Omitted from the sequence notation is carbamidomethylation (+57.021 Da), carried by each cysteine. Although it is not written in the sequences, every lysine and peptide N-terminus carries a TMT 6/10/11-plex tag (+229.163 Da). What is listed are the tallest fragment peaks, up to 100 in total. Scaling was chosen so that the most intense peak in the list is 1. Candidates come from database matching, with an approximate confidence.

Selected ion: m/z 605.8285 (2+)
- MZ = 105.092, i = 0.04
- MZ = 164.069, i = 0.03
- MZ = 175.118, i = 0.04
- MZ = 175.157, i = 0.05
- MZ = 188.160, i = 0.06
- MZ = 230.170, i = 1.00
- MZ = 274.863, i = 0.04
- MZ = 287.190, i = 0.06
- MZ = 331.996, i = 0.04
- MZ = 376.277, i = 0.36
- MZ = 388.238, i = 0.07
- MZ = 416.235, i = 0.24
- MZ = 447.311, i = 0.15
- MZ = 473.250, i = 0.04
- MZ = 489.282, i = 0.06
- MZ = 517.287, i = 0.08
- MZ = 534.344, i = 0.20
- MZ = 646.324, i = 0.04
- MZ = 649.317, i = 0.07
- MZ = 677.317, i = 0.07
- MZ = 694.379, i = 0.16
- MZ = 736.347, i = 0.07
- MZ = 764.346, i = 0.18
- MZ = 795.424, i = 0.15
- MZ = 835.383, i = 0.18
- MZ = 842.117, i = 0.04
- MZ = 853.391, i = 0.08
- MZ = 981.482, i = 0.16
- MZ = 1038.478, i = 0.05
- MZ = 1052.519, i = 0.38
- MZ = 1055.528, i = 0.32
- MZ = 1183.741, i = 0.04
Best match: GETCSAK
Assignment confidence: secure
Monoisotopic mass: 1209.6429 Da
Error: -0.4 ppm
Matched intensity: 68%
Bonds covered: 6 of 6
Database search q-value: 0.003
From protein: Polycomb group RING finger protein 3 (PCGF3, Q3KNV8)
Position in protein: 110-116
Species: Homo sapiens
Residues the ladder does not order: none
Marked peaks:
y1 +K: 376.277
y2 +A: 447.311
y3 +S: 534.344
y4 +C: 694.379
y5 +T: 795.424
b1 +G: 287.190
b2 +E: 416.235
b3 +T: 517.287
b4 +C: 677.317
b5 +S: 764.346
b6 +A: 835.383
a2: 388.238
a3: 489.282
a4: 649.317
a5: 736.347
tag ion: 230.170

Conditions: Sampled organism(s): Homo sapiens. Conditions of this sample: material: lysate mix of HEK293, K-562, HepG2 cells and placenta; method: kinobeads pull-down, TMT labelled. Proteins were subjected to digestion with trypsin.